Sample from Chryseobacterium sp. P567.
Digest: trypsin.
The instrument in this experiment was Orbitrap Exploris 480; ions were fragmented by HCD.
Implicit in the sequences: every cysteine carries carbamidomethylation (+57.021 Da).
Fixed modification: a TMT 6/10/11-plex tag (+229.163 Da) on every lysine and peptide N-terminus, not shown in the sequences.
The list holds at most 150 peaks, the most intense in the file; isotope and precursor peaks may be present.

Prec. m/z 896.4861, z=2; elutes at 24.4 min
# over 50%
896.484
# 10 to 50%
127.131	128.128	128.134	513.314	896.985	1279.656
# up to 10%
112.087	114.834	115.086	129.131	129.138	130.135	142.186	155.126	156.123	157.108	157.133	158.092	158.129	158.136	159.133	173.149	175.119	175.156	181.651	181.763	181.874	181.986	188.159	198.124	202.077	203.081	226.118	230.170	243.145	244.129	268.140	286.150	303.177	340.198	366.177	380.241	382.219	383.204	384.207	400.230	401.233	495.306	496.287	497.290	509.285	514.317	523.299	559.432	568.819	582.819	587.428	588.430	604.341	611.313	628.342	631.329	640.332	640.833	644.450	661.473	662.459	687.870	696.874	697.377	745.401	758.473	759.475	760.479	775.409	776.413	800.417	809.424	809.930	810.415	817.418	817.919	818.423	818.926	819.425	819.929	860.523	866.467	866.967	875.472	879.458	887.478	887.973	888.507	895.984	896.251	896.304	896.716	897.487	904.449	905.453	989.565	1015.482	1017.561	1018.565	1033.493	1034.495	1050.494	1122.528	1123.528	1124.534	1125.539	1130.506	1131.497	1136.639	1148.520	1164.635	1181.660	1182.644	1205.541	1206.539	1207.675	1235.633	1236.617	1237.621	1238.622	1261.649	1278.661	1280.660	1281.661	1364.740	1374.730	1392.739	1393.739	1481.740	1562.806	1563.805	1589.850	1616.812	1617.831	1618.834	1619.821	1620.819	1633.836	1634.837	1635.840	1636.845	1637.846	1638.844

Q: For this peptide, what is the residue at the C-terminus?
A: Residue: arginine (R).

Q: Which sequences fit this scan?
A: KGDEEFDLPQR
Est. probability: 99%

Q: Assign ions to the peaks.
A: 112.087: Imm-R-NH3; 127.131: reporter ion; 128.128: reporter ion; 128.134: reporter ion; 129.131: reporter ion; 129.138: reporter ion; 130.135: reporter ion; 157.108: y1-H2O; 158.092: y1-NH3; 175.119: y1; 198.124: PQ-CO internal; 226.118: PQ internal; 230.170: tag ion; 286.150: y2-NH3; 303.177: y2; 382.219: y3-H2O; 383.204: y3-NH3; 384.207: y3-NH3 isotope; 400.230: y3; 401.233: y3 isotope; 495.306: y4-H2O; 496.287: y4-NH3; 497.290: y4-NH3 isotope; 509.285: b5^2+; 513.314: y4; 514.317: y4 isotope; 559.432: a1; 582.819: b6^2+; 587.428: b1; 588.430: b1 isotope; 611.313: y5-NH3; 628.342: y5; 631.329: b7-H2O^2+; 640.332: b7^2+; 640.833: b7^2+ isotope; 644.450: b2; 687.870: b8-H2O^2+; 696.874: b8^2+; 697.377: b8^2+ isotope; 745.401: b9^2+; 759.475: b3; 760.479: b3 isotope; 775.409: y6; 776.413: y6 isotope; 800.417: b10-H2O^2+; 809.424: b10^2+; 809.930: b10^2+ isotope; 887.478: p-H2O^2+; 887.973: p-NH3^2+; 896.484: p^2+; 896.985: p^2+ isotope; 897.487: p^2+ 2nd isotope; 904.449: y7; 905.453: y7 isotope; 989.565: a5; 1015.482: y8-H2O; 1017.561: b5; 1018.565: b5 isotope; 1033.493: y8; 1034.495: y8 isotope; 1130.506: y9-H2O; 1131.497: y9-NH3; 1136.639: a6; 1148.520: y9; 1164.635: b6; 1205.541: y10; 1206.539: y10 isotope; 1261.649: b7-H2O; 1279.656: b7; 1280.660: b7 isotope; 1281.661: b7 2nd isotope; 1364.740: a8; 1374.730: b8-H2O; 1392.739: b8; 1393.739: b8 isotope

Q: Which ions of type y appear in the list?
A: y1, y2, y3, y4, y5, y6, y7, y8, y9 and y10.